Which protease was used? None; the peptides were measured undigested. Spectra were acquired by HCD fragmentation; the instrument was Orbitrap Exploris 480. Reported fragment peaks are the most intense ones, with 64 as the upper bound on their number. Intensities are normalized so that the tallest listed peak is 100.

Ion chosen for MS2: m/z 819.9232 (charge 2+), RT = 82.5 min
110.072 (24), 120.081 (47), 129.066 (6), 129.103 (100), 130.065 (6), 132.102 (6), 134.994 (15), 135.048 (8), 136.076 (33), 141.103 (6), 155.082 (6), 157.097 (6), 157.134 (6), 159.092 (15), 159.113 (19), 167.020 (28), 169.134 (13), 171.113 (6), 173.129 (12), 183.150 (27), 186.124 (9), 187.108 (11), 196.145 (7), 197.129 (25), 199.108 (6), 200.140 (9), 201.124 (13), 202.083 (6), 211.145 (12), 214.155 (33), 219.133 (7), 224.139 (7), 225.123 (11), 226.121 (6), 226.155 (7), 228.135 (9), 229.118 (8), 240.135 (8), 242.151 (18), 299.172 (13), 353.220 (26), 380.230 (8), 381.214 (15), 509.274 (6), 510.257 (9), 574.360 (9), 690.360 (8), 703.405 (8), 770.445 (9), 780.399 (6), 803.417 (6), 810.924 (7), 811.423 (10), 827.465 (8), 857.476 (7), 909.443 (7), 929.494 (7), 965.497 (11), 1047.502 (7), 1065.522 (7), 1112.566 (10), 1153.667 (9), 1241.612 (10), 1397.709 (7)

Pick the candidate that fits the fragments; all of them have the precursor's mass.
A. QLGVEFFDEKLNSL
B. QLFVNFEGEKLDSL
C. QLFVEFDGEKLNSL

Pick A, QLGVEFFDEKLNSL. b and y ions with a match: 10 for A, 4 for B and 6 for C.

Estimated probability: 99%
Fragment assignments:
- imm F, 120.081
- y1, 132.102
- y2-H2O, 201.124
- a2, 214.155
- y2, 219.133
- b2-H2O, 224.139
- b2-NH3, 225.123
- b2, 242.151
- b3, 299.172
- b4-H2O, 380.230
- b4-NH3, 381.214
- b5-H2O, 509.274
- b5-NH3, 510.257
- y5, 574.360
- y6, 703.405
- b7-H2O, 803.417
- parent-H2O 2+, 810.924
- parent-H2O 2+ M+1, 811.423
- y8, 965.497
- y9, 1112.566
- y10, 1241.612
- y12, 1397.709